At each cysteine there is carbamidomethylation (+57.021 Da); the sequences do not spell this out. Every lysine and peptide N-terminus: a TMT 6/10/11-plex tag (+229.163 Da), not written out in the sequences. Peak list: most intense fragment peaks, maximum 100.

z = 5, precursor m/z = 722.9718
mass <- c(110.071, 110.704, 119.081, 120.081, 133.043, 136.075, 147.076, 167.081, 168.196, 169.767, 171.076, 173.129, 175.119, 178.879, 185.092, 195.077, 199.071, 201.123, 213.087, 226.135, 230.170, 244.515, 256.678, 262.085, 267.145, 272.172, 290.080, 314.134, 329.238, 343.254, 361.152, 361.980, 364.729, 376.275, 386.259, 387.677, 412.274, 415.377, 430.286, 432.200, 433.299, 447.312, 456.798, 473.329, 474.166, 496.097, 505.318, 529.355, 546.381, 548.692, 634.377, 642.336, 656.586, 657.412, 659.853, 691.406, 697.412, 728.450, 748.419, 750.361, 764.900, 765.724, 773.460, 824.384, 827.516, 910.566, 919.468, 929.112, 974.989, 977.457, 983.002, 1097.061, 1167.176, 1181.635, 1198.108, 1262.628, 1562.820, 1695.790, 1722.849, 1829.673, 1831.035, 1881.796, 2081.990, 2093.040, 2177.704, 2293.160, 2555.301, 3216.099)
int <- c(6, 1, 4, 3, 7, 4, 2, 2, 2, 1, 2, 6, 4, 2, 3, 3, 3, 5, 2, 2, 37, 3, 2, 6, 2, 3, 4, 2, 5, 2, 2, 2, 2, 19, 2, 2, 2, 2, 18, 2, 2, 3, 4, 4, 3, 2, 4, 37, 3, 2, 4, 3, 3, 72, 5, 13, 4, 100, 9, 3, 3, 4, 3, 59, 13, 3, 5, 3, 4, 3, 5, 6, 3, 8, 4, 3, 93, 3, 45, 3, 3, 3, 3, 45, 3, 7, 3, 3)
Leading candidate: VTVQAVTCETTVEQLCPFHKPASHCPR (prob. 99%)
Share of listed intensity explained: 72%
Backbone bonds with an ion: 15 of 26
Precursor neutral mass: 3609.823 Da
Explained peaks: [(175.12, "y1"), (272.17, "y2"), (432.20, "y3"), (824.38, "y7"), (1181.64, "y8"), (659.85, "y9(2+)"), (1562.82, "y11"), (1722.85, "y12"), (2093.04, "y15"), (329.24, "b1"), (430.29, "b2"), (529.36, "b3"), (657.41, "b4"), (728.45, "b5"), (827.52, "b6"), (412.27, "b2-H2O"), (173.13, "int(TV-CO)"), (201.12, "int(TV)"), (262.09, "int(TC)"), (290.08, "int(CE)"), (361.15, "int(VTC)"), (110.07, "immonium H"), (120.08, "immonium F"), (133.04, "immonium C(cam)"), (230.17, "whole tag")]

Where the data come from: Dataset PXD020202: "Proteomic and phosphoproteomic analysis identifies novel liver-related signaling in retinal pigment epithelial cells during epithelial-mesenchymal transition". This one is from Homo sapiens. Experimental condition: strain: hiPSC-derived retinal pigment epithelium (from IMR-90 fibroblast iPSCs); material: cells. Peptides were generated by digestion with trypsin. The spectra were recorded on Q Exactive. Charge deconvolution was applied to those fragments whose charge was readable.